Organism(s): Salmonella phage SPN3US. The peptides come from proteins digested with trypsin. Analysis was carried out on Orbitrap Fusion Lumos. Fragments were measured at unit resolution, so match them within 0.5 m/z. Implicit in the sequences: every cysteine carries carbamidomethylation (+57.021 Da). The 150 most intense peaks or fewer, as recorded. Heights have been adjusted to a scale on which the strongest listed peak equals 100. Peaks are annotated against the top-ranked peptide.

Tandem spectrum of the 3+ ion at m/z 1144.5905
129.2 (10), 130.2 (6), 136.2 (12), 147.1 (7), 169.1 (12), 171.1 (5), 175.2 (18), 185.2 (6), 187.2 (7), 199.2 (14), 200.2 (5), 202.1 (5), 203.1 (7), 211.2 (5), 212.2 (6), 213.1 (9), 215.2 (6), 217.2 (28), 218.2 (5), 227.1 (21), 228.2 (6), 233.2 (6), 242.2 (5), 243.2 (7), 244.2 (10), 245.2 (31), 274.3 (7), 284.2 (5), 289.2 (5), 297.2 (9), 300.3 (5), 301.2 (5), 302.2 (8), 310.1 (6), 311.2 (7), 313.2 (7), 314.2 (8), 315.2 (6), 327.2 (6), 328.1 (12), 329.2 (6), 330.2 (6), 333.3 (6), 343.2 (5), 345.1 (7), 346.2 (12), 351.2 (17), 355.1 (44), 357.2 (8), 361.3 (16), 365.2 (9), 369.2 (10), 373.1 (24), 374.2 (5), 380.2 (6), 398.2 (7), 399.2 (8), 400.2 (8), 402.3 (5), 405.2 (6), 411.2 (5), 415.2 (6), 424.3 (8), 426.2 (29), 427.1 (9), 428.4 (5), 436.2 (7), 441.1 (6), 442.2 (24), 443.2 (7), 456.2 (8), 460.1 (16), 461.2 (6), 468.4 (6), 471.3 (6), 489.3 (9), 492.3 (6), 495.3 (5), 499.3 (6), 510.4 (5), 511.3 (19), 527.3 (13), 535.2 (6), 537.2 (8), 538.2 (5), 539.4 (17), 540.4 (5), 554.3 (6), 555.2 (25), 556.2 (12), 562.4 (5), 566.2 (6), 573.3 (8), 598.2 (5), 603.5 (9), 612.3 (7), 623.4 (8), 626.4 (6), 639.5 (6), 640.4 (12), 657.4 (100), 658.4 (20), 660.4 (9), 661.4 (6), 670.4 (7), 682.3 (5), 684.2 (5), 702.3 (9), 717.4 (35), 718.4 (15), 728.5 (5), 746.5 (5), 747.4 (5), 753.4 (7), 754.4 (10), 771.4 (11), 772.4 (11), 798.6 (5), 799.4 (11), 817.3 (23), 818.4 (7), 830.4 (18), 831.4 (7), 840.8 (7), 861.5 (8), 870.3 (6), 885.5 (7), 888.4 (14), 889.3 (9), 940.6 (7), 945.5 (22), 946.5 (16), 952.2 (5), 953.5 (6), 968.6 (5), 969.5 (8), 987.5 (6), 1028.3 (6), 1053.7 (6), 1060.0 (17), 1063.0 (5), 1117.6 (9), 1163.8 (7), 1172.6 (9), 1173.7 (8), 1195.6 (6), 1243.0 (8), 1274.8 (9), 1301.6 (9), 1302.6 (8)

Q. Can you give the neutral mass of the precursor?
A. M = (m/z − 1.00728) × 3 = 3430.750 Da.

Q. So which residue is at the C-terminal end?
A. Lysine, K.

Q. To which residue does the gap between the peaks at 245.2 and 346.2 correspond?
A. The gap equals 101.0 and corresponds to threonine (T), which has a residue mass of 101.0.

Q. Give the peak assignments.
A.
| m/z | ion |
|---|---|
| 147.1 | y1+ +K |
| 361.3 | y3+ +TL |
| 489.3 | y4+ +Q |
| 657.4 | y6+ +PA |
| 772.4 | y7+ +D |
| 1060.0 | y19++ |
| 1117.6 | y20++ +D |
| 1274.8 | y24++ |
| 245.2 | b2+ +IM |
| 346.2 | b3+ +T |
| 771.4 | b7+ |
| 129.2 | y1-H2O+ |
| 640.4 | y6-NH3+ |
| 227.1 | b2-H2O+ |
| 328.1 | b3-H2O+ |
| 217.2 | a2+ |
| 754.4 | b7-NH3+ or y7-H2O+ |
| 136.2 | immonium Y |
| 658.4 | y6+ isotope |

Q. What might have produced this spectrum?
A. IMTPEQALSAGVDYM[Oxidation]VIGRPVTQSVDPAQTLK - 0.99

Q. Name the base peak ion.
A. Peak at m/z 657.4, assigned y6+: the last 6 residues (PAQTLK), charge 1+.